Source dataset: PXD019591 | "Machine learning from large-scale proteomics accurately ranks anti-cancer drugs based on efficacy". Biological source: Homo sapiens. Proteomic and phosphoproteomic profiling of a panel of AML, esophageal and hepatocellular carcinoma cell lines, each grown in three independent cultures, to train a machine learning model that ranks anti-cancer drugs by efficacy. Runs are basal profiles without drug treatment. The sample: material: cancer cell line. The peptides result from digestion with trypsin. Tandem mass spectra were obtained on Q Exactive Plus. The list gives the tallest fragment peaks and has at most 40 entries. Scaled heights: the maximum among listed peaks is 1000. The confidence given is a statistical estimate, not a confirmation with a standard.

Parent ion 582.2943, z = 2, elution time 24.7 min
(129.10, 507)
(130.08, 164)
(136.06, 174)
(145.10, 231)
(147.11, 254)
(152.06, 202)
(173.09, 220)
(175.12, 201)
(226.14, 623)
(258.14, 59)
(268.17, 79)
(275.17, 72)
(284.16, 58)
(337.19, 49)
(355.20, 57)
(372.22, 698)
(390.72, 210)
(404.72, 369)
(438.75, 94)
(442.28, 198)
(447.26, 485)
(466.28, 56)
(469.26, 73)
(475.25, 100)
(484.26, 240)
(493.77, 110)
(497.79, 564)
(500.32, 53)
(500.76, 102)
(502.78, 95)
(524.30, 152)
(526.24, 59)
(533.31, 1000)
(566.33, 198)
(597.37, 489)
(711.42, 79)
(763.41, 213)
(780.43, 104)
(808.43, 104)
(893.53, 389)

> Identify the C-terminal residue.
Lysine, symbol K.

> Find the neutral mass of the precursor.
1162.574 Da [(m/z − 1.00728) × 2].

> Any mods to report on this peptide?
Modified: yes (phosphorylation on S4).

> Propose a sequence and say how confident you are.
ATLS(ph)NPKPQK
Est. probability: 99%

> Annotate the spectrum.
prec-98^2 533.31 | y3 372.22 | y9-98^2 497.79 | y1-18 129.10 | y5 597.37 | y8-98^2 447.26 | y8-98 893.53 | y1 147.11 | a2 145.10 | b2 173.09 | y7-98^2 390.72 | y1-17 130.08 | y7-98 780.43 | b3-18 268.17 | y6 711.42 | y2 275.17 | y2-17 258.14 | b4-98 355.20 | y4 500.32

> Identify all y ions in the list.
y1, y2, y3, y4, y5 and y6.

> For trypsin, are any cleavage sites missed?
There are none.

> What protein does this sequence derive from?
Chromosome alignment-maintaining phosphoprotein 1 (CHAMP1, Q96JM3), residues 220 to 229.

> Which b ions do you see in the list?
b2.